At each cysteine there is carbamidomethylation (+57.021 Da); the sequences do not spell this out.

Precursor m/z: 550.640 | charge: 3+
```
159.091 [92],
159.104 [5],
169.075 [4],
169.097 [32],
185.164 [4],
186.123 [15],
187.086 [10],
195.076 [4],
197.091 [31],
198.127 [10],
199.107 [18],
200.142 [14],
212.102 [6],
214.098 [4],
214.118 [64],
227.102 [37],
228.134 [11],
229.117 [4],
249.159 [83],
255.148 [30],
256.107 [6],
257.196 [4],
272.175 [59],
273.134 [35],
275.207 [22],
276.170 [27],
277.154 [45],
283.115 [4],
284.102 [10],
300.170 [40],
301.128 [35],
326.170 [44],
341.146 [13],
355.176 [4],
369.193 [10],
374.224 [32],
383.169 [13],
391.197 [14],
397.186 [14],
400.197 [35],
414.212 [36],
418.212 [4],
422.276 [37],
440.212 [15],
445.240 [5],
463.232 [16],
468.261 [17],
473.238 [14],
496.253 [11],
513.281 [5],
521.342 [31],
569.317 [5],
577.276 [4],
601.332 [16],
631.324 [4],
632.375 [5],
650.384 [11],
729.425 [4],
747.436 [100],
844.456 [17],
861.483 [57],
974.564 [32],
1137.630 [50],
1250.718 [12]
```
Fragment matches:
159.091 immonium W
186.123 a2
197.091 b2-NH3
199.107 int PE-CO
212.102 int NP
214.118 b2
227.102 int PE
228.134 int IN
229.117 int EV
249.159 int LY-CO
257.196 y2-H2O
272.175 int WL-CO
273.134 int NW-CO
275.207 y2
276.170 int FK
277.154 int LY
300.170 int WL
301.128 int NW
326.170 int PEV
341.146 int NPE
374.224 y6++
383.169 b3-NH3
391.197 int YIN
400.197 b3
414.212 int NWL
422.276 y3
440.212 int NPEV
463.232 int WLY
473.238 int PEVF
496.253 b4-NH3
513.281 b4
521.342 y4
569.317 y9++
577.276 int NWLY
601.332 int PEVFK
632.375 y5-H2O
650.384 y5
729.425 y6-H2O
747.436 y6
844.456 y7-NH3
861.483 y7
974.564 y8
1137.630 y9
1250.718 y10
Suggested sequence: VNWLYINPEVFKK, 0.99
Monoisotopic mass: 1648.8977 Da; Bond coverage: 10 of 12; Source protein: Probable sugar-binding periplasmic protein (PA3190, Q9HZ48); Taxon: Pseudomonas aeruginosa; Measured neutral mass: 1648.898 Da; Order not shown by the fragments: V1-N2

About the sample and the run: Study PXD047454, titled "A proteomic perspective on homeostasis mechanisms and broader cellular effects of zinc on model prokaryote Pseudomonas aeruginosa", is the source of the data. The sample comes from Pseudomonas aeruginosa PAO1. Enzyme used for proteolysis: trypsin. The data come from Q Exactive.